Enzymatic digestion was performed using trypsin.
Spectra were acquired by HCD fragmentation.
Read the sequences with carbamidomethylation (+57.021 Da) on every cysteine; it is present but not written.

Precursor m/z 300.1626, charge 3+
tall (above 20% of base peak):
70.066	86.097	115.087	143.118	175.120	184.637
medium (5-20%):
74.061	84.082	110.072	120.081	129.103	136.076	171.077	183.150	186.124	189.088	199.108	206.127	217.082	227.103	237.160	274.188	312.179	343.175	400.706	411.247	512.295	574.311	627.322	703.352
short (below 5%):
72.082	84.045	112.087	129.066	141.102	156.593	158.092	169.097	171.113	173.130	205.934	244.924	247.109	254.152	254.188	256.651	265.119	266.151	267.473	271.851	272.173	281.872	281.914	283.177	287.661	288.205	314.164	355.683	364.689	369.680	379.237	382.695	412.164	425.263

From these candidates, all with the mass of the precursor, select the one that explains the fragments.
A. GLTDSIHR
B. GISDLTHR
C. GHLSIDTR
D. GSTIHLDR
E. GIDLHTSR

A = GLTDSIHR.

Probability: 99%
Annotation: 175.120 -> y_1+ | 312.179 -> y_2+ | 156.593 -> y_2++ | 425.263 -> y_3+ | 512.295 -> y_4+ | 256.651 -> y_4++ | 627.322 -> y_5+ | 314.164 -> y_5++ | 364.689 -> y_6++ | 171.113 -> b_2+ | 158.092 -> y_1-NH3+ | 355.683 -> y_6-H2O++ | 254.152 -> b_3-H2O+ | 143.118 -> a_2+ | 74.061 -> imm. T | 86.097 -> imm. L/I | 110.072 -> imm. H | 112.087 -> imm. R-NH3